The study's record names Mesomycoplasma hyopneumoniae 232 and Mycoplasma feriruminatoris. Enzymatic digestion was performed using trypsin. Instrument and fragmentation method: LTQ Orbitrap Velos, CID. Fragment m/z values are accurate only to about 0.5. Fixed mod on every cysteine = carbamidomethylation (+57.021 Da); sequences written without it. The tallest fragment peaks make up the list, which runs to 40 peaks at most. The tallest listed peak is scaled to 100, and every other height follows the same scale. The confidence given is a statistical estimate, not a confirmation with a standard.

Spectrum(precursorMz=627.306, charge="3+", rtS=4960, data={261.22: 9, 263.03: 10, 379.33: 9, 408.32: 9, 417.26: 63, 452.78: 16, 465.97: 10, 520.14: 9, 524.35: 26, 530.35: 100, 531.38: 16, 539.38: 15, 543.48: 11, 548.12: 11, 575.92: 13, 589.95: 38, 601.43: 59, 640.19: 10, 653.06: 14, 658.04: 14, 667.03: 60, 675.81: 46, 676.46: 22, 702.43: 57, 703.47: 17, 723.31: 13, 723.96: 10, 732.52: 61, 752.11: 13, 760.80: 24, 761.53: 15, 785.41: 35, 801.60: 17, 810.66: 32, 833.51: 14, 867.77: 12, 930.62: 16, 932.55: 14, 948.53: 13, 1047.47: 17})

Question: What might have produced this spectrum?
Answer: GENHTFVFDMTAIGVNK
Posterior probability: 99%

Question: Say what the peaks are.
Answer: 261.22 is y_2; 417.26 is y_4; 530.35 is y_5; 601.43 is y_6; 702.43 is y_7; 833.51 is y_8; 948.53 is y_9; 785.41 is b_7; 932.55 is b_8; 1047.47 is b_9; 524.35 is b_9++; 589.95 is b_10++; 640.19 is b_11++; 675.81 is b_12++; 732.52 is b_13++; 760.80 is b_14++; 810.66 is b_15++; 867.77 is b_16++; 408.32 is y_8-H2O++; 465.97 is y_9-H2O++; 667.03 is b_12-H2O++; 752.11 is b_14-H2O++; 801.60 is b_15-H2O++; 539.38 is b_5 or y_10-H2O++; 531.38 is y_5 isotope; 703.47 is y_7 isotope

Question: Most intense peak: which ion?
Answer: That's y_5 at m/z 530.35, in other words the last 5 residues (IGVNK), charge 1+.

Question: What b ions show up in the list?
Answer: b7, b8, b9, b10, b11, b12, b13, b14, b15 and b16.